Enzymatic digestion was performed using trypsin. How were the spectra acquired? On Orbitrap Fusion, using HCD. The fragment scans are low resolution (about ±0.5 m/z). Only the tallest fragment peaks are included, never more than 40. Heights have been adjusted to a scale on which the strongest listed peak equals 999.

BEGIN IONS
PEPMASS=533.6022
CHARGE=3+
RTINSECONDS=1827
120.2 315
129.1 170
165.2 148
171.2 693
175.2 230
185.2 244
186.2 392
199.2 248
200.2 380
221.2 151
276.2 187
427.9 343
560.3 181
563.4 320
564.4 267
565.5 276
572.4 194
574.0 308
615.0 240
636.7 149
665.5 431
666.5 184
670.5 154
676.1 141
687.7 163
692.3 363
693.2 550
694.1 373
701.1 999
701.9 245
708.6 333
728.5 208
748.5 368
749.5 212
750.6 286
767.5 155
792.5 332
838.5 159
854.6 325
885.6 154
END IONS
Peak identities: 701.1: y12^2+; 171.2: a2; 665.5: y11^2+; 748.5: y6; 563.4: y4; 750.6: y13^2+; 565.5: y9^2+; 199.2: b2; 615.0: y10^2+; 175.2: y1; 749.5: y6 isotope; 885.6: y7
Putative peptide: VVATVDEHGQPYQR (0.99)
Modified residues: none
Chemical formula: C69H107N21O23
Mass error: -0.1 ppm
Matched intensity: 39%
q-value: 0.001
Observed mass: 1597.785 Da
Specificity: one end was not made by the enzyme
Residues whose order the peaks leave open: D6-E7, G9-Q10, P11-Q13